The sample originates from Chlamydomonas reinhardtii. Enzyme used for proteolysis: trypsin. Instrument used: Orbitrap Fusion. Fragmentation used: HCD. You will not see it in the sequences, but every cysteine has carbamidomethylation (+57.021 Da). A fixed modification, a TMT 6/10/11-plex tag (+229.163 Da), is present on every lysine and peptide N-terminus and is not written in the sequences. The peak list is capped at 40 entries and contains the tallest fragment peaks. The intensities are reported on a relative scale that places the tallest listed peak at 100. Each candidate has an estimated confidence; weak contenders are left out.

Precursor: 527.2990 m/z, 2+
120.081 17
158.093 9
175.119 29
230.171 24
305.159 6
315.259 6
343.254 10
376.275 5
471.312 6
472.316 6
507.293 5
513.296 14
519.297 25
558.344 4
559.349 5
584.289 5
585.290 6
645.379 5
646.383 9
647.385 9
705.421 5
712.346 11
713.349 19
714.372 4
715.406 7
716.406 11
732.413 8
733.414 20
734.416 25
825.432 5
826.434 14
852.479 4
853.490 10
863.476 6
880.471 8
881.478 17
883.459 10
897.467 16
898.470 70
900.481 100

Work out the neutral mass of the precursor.
Neutral mass: 1052.583 Da; formula: (m/z − 1.00728) × 2.

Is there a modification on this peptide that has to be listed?
No, none.

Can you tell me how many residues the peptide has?
It contains 7 residues.

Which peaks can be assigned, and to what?
175.119 (y1+), 343.254 (b1+), 471.312 (b2+), 558.344 (b3+), 645.379 (b4+), 732.413 (b5+), 158.093 (y1-NH3+), 305.159 (y2-NH3+), 315.259 (a1+), 120.081 (F immonium), 230.171 (cleaved tag)

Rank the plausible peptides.
1) LQSSSFR - confident

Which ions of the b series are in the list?
b1, b2, b3, b4 and b5.